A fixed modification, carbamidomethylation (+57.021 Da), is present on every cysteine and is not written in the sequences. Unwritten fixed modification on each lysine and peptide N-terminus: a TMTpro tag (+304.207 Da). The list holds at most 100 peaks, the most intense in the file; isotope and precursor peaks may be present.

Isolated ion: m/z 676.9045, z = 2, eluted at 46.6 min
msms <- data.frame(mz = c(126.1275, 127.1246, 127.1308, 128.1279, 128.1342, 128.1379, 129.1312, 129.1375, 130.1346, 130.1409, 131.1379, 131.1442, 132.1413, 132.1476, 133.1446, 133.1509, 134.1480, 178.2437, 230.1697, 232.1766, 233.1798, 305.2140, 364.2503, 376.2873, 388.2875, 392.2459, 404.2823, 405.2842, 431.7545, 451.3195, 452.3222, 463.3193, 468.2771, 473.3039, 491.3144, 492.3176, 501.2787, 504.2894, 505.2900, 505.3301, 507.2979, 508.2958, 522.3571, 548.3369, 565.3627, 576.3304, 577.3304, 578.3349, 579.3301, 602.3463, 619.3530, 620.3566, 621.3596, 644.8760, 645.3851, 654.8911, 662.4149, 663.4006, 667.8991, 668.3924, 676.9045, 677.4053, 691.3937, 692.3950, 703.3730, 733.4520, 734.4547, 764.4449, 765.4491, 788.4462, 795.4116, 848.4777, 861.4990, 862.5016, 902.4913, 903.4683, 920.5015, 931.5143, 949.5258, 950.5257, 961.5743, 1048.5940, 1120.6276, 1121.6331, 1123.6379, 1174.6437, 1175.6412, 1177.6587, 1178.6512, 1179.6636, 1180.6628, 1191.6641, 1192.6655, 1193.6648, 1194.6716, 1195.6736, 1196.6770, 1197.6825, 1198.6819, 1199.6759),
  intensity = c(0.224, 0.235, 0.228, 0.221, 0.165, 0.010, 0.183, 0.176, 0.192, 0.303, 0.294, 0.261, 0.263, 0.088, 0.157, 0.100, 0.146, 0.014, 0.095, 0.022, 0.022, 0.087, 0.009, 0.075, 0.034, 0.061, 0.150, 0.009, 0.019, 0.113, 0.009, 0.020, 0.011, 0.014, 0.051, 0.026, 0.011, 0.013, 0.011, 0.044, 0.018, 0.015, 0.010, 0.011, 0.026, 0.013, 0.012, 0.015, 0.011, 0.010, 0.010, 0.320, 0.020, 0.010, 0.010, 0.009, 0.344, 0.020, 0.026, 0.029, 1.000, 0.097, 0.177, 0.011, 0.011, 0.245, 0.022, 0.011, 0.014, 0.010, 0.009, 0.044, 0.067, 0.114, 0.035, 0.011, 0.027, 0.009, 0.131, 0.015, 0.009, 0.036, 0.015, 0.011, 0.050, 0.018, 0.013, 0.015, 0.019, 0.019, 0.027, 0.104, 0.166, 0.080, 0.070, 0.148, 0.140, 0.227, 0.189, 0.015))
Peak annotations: 451.3195 (y1 +K), 565.3627 (y2 +N), 662.4149 (y3 +P), 733.4520 (y4 +A), 848.4777 (y5 +D), 949.5258 (y6 +T), 404.2823 (b1 +V), 505.3301 (b2 +T), 620.3566 (b3 +D), 691.3937 (b4 +A), 788.4462 (b5 +P), 902.4913 (b6 +N), 548.3369 (y2-NH3), 931.5143 (y6-H2O), 602.3463 (b3-H2O), 376.2873 (a1), 663.4006 (a4), 667.8991 (precursor-H2O++), 668.3924 (precursor-NH3++), 676.9045 (precursor++), 305.2140 (whole tag), 126.1275 (reporter), 127.1246 (reporter), 127.1308 (reporter), 128.1279 (reporter), 128.1342 (reporter), 128.1379 (reporter), 129.1312 (reporter), 129.1375 (reporter), 130.1346 (reporter), 130.1409 (reporter), 131.1379 (reporter), 131.1442 (reporter), 132.1413 (reporter), 132.1476 (reporter), 133.1446 (reporter), 133.1509 (reporter), 134.1480 (reporter), 405.2842 (b1 M+1), 452.3222 (y1 M+1), 621.3596 (b3 M+1), 677.4053 (precursor++ M+1), 692.3950 (b4 M+1), 734.4547 (y4 M+1), 950.5257 (y6 M+1)
Interpretation: VTDAPNK, confident
Molecular formula: C47[13C]14H103N11[15N]4O18 | Precursor error: -0.9 ppm | Share of listed intensity explained: 74% | Bond coverage: 6 of 6 | From protein: C-Jun-amino-terminal kinase-interacting protein 4 (SPAG9, O60271) | Species: Homo sapiens | Observed mass: 1351.794 Da

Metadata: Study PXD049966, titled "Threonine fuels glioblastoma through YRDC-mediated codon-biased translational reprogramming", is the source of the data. Origin (species): Homo sapiens. Experimental condition: strain: GSC456; material: glioblastoma stem cells; health: glioblastoma; fraction: 04. Protein cleavage by trypsin. These are HCD spectra acquired on Orbitrap Fusion Lumos.